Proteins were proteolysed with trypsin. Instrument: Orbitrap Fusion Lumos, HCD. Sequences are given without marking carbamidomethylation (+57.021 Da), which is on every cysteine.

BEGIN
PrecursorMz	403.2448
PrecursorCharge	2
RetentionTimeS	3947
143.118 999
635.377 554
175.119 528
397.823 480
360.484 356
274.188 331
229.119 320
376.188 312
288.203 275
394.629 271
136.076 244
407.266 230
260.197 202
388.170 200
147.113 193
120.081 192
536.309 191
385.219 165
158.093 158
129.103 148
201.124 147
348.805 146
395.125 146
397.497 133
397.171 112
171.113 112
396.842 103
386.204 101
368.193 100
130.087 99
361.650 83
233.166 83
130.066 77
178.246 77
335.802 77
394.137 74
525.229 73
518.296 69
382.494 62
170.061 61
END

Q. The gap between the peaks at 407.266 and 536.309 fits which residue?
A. For a gap of 129.043, the match is glutamate (E), with residue mass 129.043.

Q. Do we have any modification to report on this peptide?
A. Nope.

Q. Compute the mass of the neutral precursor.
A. Taking the proton mass 1.00728 off the m/z and then multiplying by 2 gives 804.475 Da.

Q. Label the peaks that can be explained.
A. y1 147.113; y2 260.197; y3 407.266; y4 536.309; y5 635.377; b2 171.113; y1-H2O 129.103; y1-NH3 130.087; y4-H2O 518.296; a2 143.118; int(VEF) 376.188; Imm-F 120.081

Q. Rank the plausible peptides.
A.
  GIVEFLK: near certain, 99%

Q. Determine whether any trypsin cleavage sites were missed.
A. None.

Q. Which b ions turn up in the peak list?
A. b2.

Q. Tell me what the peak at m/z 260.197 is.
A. The ion observed at m/z 260.197 is y2. It represents the last 2 residues (LK), charge 1+.

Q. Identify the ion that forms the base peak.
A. The ion a2 accounts for m/z 143.118: the first 2 residues (GI), charge 1+, minus CO.